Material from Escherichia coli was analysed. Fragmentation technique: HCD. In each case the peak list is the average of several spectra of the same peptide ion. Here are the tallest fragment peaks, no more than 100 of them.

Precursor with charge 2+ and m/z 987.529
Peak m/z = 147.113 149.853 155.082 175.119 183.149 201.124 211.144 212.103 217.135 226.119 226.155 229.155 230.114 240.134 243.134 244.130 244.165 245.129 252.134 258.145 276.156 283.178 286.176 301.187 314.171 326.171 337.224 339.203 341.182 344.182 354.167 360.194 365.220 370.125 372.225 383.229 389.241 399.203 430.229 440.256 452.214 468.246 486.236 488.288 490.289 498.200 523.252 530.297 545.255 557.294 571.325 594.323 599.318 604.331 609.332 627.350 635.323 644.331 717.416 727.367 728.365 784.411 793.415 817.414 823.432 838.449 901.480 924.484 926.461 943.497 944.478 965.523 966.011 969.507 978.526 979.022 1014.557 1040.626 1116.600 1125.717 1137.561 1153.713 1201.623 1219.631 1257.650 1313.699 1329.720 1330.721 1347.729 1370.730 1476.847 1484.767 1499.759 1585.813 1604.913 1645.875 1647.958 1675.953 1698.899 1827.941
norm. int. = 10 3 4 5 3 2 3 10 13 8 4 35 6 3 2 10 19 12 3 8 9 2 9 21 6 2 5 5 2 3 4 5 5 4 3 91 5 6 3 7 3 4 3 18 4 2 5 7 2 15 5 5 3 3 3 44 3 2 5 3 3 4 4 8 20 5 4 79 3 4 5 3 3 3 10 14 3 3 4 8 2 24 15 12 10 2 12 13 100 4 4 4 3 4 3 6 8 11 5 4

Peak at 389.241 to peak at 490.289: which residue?
With a residue mass of 101.048, threonine (T) matches the gap of 101.048.

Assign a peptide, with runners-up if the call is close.
ATGVSEVTIRQDLNTLEK
P(correct): 0.99

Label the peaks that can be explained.
147.113 (y1), 276.156 (y2), 389.241 (y3), 490.289 (y4), 604.331 (y5), 717.416 (y6), 1116.600 (y9), 1330.721 (y11), 1645.875 (y14), 823.432 (y14 2+), 901.480 (y16 2+), 230.114 (b3), 545.255 (b6), 644.331 (b7), 1014.557 (b10), 1257.650 (b12), 1370.730 (b13), 1484.767 (b14), 1585.813 (b15), 793.415 (b15 2+), 1698.899 (b16), 1827.941 (b17), 258.145 (y2-H2O), 1313.699 (y11-NH3), 155.082 (b2-H2O), 212.103 (b3-H2O), 727.367 (b8-H2O), 784.411 (b15-H2O 2+), 978.526 (p-H2O 2+), 979.022 (p-NH3 2+), 226.119 (int. GVS-H2O), 244.130 (int. GVS), 326.171 (int. TLE-H2O), 344.182 (int. TLE)

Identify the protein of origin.
Uncharacterized HTH-type transcriptional regulator YciT (yciT, P76034), residues 26 to 43.

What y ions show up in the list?
y1, y2, y3, y4, y5, y6, y9, y11, y14 and y16.